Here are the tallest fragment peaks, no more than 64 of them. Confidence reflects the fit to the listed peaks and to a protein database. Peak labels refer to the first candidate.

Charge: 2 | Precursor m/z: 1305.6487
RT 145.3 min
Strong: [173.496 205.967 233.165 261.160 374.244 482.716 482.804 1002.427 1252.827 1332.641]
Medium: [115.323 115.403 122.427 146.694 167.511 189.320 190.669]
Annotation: 261.160 (b(2)+); 1332.641 (y(12)+); 233.165 (a(2)+); 374.244 (b(3)+)
Best match: IFLIDC(cm)PGVVYPSEDSETDIVLK
ID confidence: 60%
Competing matches: none of these - 40%

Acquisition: Sample species: Homo sapiens. Sample conditions: material: immortalized podocytes, streptavidin pulldown; treatment: BioID bait Cdc42; genotype: wild type. The proteins were cleaved with trypsin. Measurements were performed with Orbitrap Fusion as the instrument.